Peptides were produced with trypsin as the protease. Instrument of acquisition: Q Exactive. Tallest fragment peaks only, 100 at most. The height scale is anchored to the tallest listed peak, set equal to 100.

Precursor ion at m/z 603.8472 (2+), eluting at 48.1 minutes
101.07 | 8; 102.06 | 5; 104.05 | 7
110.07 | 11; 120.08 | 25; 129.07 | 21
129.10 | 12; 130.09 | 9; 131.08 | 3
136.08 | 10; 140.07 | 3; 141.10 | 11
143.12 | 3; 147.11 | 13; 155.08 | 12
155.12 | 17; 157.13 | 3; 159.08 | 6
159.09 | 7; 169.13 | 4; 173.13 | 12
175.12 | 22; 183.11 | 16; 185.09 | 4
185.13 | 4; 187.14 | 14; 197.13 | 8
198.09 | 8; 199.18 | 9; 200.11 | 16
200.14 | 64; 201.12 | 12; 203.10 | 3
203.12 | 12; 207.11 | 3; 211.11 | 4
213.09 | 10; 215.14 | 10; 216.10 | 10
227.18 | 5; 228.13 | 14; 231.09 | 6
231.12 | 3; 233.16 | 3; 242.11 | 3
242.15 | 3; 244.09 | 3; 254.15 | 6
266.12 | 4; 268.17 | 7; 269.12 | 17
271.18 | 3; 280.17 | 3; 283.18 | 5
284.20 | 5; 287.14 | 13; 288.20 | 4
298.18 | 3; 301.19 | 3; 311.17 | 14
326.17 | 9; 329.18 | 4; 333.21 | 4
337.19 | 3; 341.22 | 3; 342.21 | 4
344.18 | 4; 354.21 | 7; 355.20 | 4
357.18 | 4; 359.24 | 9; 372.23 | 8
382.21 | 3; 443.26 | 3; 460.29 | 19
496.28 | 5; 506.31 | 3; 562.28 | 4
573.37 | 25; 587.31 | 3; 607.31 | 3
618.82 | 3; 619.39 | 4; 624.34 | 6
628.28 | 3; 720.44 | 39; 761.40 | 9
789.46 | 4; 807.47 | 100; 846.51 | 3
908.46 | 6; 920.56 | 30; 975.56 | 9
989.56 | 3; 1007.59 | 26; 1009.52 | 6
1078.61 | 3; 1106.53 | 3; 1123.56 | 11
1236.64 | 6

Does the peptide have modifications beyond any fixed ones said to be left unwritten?
None.

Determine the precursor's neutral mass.
A neutral mass of 1205.680 Da follows from (m/z − 1.00728) × 2.

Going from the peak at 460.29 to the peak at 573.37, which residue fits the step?
Difference 113.08, in line with leucine or isoleucine (L/I) (residue mass 113.08).

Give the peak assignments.
a2 = 101.07; imm. F = 120.08; b2 = 129.07; internal-AS-CO = 131.08; internal-AL-CO = 157.13; internal-AS = 159.08; internal-SL-CO = 173.13; y1 = 175.12; internal-SL-H2O = 183.11; internal-AL = 185.13; internal-LT-CO = 187.14; internal-LT-H2O = 197.13; internal-GAS-H2O = 198.09; b3 = 200.11; internal-SL = 201.12; internal-LT = 215.14; internal-GAS = 216.10; b4-H2O = 269.12; y2-NH3 = 271.18; b4 = 287.14; y2 = 288.20; internal-GASL = 329.18; y3-NH3 = 342.21; y3 = 359.24; b5-H2O = 382.21; y4-NH3 = 443.26; y4 = 460.29; y5 = 573.37; y6 = 720.44; y7-H2O = 789.46; y7 = 807.47; y8 = 920.56; y9 = 1007.59

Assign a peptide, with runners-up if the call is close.
#1 AGASLSFLTALR [99%]

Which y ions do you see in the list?
y1, y2, y3, y4, y5, y6, y7, y8 and y9.

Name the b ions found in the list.
b2, b3 and b4.

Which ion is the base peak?
m/z: 807.47 | Ion: y7 | Description: the last 7 residues (SFLTALR), charge 1+

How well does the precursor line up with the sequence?
Compared with the calculated m/z (603.8457), the error amounts to +2.5 ppm.